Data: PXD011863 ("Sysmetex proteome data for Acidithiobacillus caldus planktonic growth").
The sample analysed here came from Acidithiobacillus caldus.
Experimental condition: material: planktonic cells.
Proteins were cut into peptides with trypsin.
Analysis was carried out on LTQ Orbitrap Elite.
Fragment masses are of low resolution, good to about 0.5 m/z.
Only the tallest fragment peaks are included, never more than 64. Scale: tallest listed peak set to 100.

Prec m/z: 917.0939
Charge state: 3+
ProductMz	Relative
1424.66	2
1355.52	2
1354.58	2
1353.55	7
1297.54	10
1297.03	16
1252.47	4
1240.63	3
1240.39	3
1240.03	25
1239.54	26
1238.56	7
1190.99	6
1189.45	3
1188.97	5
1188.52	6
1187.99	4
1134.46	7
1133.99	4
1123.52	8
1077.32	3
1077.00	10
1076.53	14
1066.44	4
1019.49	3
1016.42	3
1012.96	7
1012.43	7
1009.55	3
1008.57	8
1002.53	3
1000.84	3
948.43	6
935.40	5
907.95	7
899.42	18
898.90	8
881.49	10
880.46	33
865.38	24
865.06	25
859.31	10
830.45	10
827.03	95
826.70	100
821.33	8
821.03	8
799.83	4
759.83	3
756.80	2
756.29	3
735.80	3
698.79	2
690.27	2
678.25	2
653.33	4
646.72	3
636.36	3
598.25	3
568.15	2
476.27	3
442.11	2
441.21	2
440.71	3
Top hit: GVDPNDGAQVERSADDDQPFSALAFK
Chance of being right: 99%
Theoretical neutral mass: 2748.2627 Da | Cleavages seen: 14 of 25 | Species: Acidithiobacillus caldus | Measured neutral mass: 2748.260 Da | Residues whose order the peaks leave open: G1-V2, G7-A8, E11-S13, P19-F20, S21-K26
Ion assignments:
826.70: y23 3+
880.46: y8
1239.54: y23 2+
865.06: y24 3+
899.42: y16 2+
1297.03: y24 2+
1076.53: y20 2+
881.49: y8 isotope
1008.57: y9
1123.52: y10
1353.55: y12
1012.43: y18 2+
1190.99: y22 2+
948.43: y17 2+
1133.99: y21 2+
598.25: b6
1009.55: y9 isotope
440.71: y8 2+
636.36: y6
1354.58: y12 isotope
1424.66: y13